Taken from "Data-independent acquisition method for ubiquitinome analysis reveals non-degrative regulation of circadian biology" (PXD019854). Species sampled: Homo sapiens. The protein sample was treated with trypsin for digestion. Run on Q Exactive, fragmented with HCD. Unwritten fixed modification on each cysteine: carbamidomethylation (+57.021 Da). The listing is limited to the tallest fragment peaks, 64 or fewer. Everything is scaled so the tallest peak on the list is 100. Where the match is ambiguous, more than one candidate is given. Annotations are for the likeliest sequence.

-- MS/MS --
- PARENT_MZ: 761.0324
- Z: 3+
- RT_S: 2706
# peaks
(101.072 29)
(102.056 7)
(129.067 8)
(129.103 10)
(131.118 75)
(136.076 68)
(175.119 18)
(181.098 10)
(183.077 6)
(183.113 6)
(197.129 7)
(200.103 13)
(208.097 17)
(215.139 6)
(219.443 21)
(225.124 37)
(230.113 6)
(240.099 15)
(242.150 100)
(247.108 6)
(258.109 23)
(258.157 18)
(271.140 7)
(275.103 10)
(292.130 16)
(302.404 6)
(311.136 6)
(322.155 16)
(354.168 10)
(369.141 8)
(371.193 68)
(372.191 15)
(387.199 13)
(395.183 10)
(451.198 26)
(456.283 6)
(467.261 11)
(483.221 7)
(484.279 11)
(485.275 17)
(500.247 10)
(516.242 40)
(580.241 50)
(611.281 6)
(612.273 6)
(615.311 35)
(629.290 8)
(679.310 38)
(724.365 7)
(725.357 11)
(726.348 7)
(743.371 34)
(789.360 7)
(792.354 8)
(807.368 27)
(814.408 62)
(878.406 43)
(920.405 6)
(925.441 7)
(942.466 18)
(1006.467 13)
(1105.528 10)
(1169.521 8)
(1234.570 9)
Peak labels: y1 175.119 | y2 322.155 | y3 451.198 | y4 580.241 | y5 679.310 | y6 807.368 | y7 878.406 | y8 1006.467 | y9 1169.521 | b2 242.150 | b3 371.193 | b4 484.279 | y2-CH4SO 258.157 | y3-CH4SO 387.199 | y4-CH4SO 516.242 | y5-CH4SO 615.311 | y6-CH4SO 743.371 | y6-H2O 789.360 | y6-H2O 2+ 395.183 | y7-CH4SO 814.408 | y8-CH4SO 942.466 | y9-CH4SO 1105.528 | y10-CH4SO 1234.570 | b2-NH3 225.124 | b3-NH3 354.168 | a4 456.283 | int(QA) 200.103 | int(QE-CO) 230.113 | int(QE-H2O) 240.099 | int(QE) 258.109 | int(YQ) 292.130 | int(K[+114.0429]E) 372.191 | int(EIK[+114.0429]-H2O) 467.261 | int(EIK[+114.0429]) 485.275 | int(K[+114.0429]EQ) 500.247 | int(K[+114.0429]EQE) 629.290 | immonium Q 101.072 | immonium E 102.056 | immonium Y 136.076
Match: LQEIK[+114.0429]EQEYQAQVEEM[+15.9949]R
Certainty: very strong
PTMs: a diglycine remnant of ubiquitin on K5 and oxidation on M16; Precursor error: +2.7 ppm; Intensity explained: 78%; Cleavages seen: 12 of 16; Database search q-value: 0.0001; Protein match: Citron Rho-interacting kinase (CIT, O14578); Order taken from the database: L1-Q2, K5-E8